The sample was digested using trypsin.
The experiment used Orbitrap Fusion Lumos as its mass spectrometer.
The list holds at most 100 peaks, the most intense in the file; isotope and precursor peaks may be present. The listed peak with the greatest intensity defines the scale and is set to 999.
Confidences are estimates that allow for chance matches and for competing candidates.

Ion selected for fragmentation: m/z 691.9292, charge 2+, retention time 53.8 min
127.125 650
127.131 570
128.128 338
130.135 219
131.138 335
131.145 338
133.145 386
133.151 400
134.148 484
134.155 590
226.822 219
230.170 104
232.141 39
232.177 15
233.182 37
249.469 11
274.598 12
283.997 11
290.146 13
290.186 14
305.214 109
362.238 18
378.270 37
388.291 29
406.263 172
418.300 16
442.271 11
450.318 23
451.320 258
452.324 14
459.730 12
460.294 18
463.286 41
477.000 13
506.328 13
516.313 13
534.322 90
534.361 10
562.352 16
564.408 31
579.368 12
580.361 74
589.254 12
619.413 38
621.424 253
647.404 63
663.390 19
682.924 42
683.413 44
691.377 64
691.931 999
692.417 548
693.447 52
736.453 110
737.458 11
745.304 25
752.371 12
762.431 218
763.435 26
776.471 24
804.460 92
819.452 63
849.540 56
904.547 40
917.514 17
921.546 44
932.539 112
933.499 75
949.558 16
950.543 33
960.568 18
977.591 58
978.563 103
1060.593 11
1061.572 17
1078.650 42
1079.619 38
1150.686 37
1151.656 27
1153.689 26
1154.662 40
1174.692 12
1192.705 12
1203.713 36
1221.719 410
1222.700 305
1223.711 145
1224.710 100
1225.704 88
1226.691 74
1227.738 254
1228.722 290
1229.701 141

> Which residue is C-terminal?
Lysine (K).

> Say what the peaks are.
127.125 [tag reporter] | 127.131 [tag reporter] | 128.128 [tag reporter] | 130.135 [tag reporter] | 131.138 [tag reporter] | 131.145 [tag reporter] | 133.145 [tag reporter] | 133.151 [tag reporter] | 134.148 [tag reporter] | 134.155 [tag reporter] | 305.214 [tag ion] | 378.270 [a1] | 406.263 [b1] | 451.320 [y1] | 452.324 [y1 iso1] | 506.328 [a2] | 516.313 [b2-H2O] | 534.322 [b2] | 564.408 [y2] | 619.413 [a3] | 621.424 [y3] | 647.404 [b3] | 682.924 [p-H2O^2] | 683.413 [p-NH3^2] | 691.931 [p^2] | 736.453 [y4] | 737.458 [y4 iso1] | 762.431 [b4] | 763.435 [b4 iso1] | 819.452 [b5] | 849.540 [y5] | 904.547 [a6] | 932.539 [b6] | 960.568 [y6-NH3] | 977.591 [y6]

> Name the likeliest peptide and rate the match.
[TMTpro]-TQIDGIK[TMTpro] 0.99

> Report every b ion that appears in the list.
b1, b2, b3, b4, b5 and b6.

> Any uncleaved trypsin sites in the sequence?
It has none.

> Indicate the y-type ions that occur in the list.
y1, y2, y3, y4, y5 and y6.

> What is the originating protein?
ATP-dependent RNA helicase (deaD, Q6MN50), residues 155 to 161.